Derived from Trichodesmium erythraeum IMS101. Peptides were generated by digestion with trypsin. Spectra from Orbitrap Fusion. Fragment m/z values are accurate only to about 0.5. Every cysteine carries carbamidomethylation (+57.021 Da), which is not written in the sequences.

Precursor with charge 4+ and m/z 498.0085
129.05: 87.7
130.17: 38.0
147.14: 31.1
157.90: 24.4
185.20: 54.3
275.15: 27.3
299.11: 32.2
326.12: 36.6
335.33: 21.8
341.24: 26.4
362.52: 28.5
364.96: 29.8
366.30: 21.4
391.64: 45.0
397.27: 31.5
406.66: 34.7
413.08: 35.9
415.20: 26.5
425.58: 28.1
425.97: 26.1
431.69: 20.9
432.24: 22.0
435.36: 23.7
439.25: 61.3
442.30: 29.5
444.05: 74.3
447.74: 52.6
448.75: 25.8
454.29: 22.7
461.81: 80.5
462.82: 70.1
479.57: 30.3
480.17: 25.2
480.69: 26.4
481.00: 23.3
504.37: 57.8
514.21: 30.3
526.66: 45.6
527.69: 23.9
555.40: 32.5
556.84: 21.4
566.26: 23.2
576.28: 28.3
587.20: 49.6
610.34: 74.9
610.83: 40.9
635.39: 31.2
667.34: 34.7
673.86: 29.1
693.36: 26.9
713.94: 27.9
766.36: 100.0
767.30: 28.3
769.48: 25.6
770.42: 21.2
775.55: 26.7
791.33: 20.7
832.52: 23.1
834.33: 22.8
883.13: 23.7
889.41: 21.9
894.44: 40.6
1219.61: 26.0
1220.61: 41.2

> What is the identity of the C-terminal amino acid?
K = lysine.

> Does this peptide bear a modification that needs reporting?
None.

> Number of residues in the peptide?
18 residues.

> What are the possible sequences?
VINDSLKPDIKDDSNSTK (confidence 0.99)

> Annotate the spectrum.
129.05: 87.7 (y1-H2O)
130.17: 38.0 (none)
147.14: 31.1 (y1)
157.90: 24.4 (none)
185.20: 54.3 (a2)
275.15: 27.3 (none)
299.11: 32.2 (a3)
326.12: 36.6 (y6^2)
335.33: 21.8 (y3)
341.24: 26.4 (none)
362.52: 28.5 (none)
364.96: 29.8 (none)
366.30: 21.4 (none)
391.64: 45.0 (none)
397.27: 31.5 (none)
406.66: 34.7 (none)
413.08: 35.9 (none)
415.20: 26.5 (none)
425.58: 28.1 (none)
425.97: 26.1 (none)
431.69: 20.9 (none)
432.24: 22.0 (y4-NH3)
435.36: 23.7 (none)
439.25: 61.3 (none)
442.30: 29.5 (b4)
444.05: 74.3 (none)
447.74: 52.6 (y8^2)
448.75: 25.8 (none)
454.29: 22.7 (none)
461.81: 80.5 (none)
462.82: 70.1 (none)
479.57: 30.3 (none)
480.17: 25.2 (none)
480.69: 26.4 (none)
481.00: 23.3 (none)
504.37: 57.8 (y9^2)
514.21: 30.3 (none)
526.66: 45.6 (none)
527.69: 23.9 (none)
555.40: 32.5 (none)
556.84: 21.4 (none)
566.26: 23.2 (none)
576.28: 28.3 (none)
587.20: 49.6 (none)
610.34: 74.9 (y11^2)
610.83: 40.9 (none)
635.39: 31.2 (none)
667.34: 34.7 (none)
673.86: 29.1 (none)
693.36: 26.9 (none)
713.94: 27.9 (none)
766.36: 100.0 (y7)
767.30: 28.3 (y7 iso1)
769.48: 25.6 (none)
770.42: 21.2 (none)
775.55: 26.7 (none)
791.33: 20.7 (none)
832.52: 23.1 (none)
834.33: 22.8 (none)
883.13: 23.7 (none)
889.41: 21.9 (y16^2)
894.44: 40.6 (y8)
1219.61: 26.0 (y11)
1220.61: 41.2 (none)